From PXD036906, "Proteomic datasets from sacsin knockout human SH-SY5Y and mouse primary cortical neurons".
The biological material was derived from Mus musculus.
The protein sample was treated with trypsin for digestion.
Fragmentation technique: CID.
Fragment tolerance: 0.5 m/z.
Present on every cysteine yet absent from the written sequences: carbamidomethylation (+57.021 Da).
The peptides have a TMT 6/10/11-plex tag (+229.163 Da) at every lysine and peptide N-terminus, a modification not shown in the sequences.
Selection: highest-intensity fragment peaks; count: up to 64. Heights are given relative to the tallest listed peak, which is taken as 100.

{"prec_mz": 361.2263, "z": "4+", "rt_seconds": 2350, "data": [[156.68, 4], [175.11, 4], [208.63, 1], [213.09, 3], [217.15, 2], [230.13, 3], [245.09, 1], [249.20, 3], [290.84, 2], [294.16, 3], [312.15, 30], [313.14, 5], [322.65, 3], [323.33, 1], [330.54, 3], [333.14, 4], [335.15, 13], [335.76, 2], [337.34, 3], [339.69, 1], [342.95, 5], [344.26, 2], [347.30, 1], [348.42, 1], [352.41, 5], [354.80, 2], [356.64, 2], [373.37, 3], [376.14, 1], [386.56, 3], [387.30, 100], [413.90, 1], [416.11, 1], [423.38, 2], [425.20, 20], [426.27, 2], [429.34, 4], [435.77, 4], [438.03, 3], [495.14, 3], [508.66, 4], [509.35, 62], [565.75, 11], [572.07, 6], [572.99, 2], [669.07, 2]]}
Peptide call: WKPFLHR
Confidence: firm, 99%
Could also be: nothing close
Elemental formula: C65[13C]8H110N16[15N]2O12
Error: +0.1 ppm
Bond coverage: 4 of 6
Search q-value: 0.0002
Source protein: Transmembrane protein 168 (Tmem168, Q91VX9)
Location: 252-258
Protein's organism: Mus musculus
Neutral mass: 1440.876 Da
Peak identities: y1 = 175.11 | y2-H2O = 294.16 | y2 = 312.15 | y5²⁺ = 335.15 | b2²⁺ = 387.30 | y3 = 425.20 | y3 M+1 = 426.27 | b4²⁺ = 509.35 | b5²⁺ = 565.75